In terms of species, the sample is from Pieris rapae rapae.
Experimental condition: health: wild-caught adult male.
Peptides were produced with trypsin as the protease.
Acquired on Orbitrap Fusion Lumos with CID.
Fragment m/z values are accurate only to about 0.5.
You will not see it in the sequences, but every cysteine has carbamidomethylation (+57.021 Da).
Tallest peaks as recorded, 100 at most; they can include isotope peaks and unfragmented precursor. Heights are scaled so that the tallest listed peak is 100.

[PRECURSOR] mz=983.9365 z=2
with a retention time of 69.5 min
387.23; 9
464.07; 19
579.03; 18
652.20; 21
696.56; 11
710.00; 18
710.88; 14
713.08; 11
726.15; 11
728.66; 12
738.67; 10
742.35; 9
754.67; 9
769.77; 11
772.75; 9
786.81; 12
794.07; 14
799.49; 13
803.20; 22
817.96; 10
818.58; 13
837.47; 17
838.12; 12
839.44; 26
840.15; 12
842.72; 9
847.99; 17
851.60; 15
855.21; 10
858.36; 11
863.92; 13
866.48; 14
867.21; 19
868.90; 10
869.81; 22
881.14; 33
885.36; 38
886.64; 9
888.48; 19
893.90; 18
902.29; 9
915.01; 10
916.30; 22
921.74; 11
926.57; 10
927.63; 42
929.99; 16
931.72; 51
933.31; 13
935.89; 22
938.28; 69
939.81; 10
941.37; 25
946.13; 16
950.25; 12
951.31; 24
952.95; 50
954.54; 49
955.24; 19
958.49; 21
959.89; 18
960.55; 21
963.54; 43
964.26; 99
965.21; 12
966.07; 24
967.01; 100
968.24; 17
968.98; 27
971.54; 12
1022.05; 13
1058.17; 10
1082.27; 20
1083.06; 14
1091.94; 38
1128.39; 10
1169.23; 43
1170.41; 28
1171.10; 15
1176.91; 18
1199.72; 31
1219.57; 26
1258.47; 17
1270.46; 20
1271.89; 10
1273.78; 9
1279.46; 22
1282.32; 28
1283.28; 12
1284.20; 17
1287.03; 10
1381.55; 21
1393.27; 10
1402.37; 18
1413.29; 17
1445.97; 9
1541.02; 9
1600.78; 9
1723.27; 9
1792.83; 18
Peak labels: 1169.23 is y9, 927.63 is y15^2+, 885.36 is b8, 1170.41 is y9 iso1, 1282.32 is y10, 1082.27 is y8, 464.07 is y3, 579.03 is y4, 710.00 is y5, 1283.28 is y10 iso1, 1128.39 is b10
Possible sequences:
#1 IVTELELSDQEMDCER	firm
PTMs: only the fixed ones
Intensity explained: 14%
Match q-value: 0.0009
From protein: Mitochondrial processing peptidase beta subunit (PMACD_LOCUS190, A0A821L0H9)
Location: 128-143
Order not fixed by the main ion series: V2-E6, D9-Q10, C14-R16